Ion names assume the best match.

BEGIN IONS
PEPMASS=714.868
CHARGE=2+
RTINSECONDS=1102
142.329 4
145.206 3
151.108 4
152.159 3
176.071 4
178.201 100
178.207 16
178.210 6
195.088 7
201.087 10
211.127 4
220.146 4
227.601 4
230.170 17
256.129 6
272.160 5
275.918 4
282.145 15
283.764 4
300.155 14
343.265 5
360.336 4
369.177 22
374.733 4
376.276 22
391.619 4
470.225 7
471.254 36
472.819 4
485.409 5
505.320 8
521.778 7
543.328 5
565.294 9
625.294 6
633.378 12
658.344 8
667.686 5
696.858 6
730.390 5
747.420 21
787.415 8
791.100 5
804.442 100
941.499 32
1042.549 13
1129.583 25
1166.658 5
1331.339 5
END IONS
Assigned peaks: 804.442 y5, 471.254 y6++, 941.499 y6, 1129.583 y8, 369.177 b4-H2O, 376.276 y1, 747.420 y4, 230.170 intact tag, 282.145 b3-H2O, 300.155 b3, 1042.549 y7, 633.378 y3, 201.087 b2, 565.294 y8++, 505.320 y2, 658.344 y10++, 787.415 y5-NH3, 521.778 y7++, 195.088 int(HG), 470.225 b5-H2O, 625.294 b6, 272.160 a3, 730.390 y4-NH3
Candidate: [Acetyl]-ASVSTHGNQEK[TMT6plex]
Confidence in the match: 99%
Other contenders: n/a
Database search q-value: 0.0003
Organism: Mus musculus
Neutral mass: 1427.721 Da

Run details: The sample was obtained from Mus musculus. Experimental condition: run type: fraction series; material: liver; genotype: Hlcs floxed; time: 24 h fasted; tmt mix: eGFP-injected control and iCre-injected Hlcs liver knockout; fraction: 15. Protease: trypsin. Fragmentation by HCD; spectra measured on Orbitrap Fusion Lumos.